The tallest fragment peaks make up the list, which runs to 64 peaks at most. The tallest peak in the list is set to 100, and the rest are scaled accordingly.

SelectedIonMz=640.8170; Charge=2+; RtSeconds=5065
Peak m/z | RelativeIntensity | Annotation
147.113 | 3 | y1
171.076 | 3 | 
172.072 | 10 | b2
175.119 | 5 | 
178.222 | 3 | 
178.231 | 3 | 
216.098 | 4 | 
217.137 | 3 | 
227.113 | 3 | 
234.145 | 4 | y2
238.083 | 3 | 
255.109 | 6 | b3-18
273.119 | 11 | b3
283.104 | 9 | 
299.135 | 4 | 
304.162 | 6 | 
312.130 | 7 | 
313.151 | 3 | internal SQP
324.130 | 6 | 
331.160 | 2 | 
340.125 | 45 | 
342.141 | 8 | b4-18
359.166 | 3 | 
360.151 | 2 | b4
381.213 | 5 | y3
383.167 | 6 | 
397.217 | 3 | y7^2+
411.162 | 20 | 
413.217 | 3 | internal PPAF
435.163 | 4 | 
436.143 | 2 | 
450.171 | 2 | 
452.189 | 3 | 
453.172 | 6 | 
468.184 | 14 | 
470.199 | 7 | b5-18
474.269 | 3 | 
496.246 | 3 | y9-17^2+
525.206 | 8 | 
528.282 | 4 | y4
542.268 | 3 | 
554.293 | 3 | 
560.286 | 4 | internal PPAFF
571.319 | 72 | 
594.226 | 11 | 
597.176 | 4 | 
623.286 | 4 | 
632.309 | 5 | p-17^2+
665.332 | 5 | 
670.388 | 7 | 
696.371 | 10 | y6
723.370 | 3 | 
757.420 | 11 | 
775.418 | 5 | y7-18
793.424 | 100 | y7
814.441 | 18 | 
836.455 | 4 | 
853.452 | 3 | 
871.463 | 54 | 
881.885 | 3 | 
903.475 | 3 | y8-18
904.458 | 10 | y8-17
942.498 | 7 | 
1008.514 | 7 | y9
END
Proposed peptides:
1. GNTSQPPAFFSK 99%
Modified residues: none | Chemical formula: C58H85N15O18 | Error: -0.2 ppm | Observed mass: 1279.619 Da | Peptide ends: one end was not made by the enzyme | Order taken from the database: G1-N2, P7-A8

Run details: This sample is of Mus musculus origin. Recorded for this sample: strain: TSGFP trophoblast stem cell line; material: trophoblast stem cells; genotype: Tbl1x-3xFlag overexpression; treatment: PD0325901; dose: 3 µM; extract: anti-FLAG co-immunoprecipitation of nuclear extract, on-bead digest; method: Orbitrap Fusion Lumos. Digestion: trypsin. Fragmentation technique: HCD.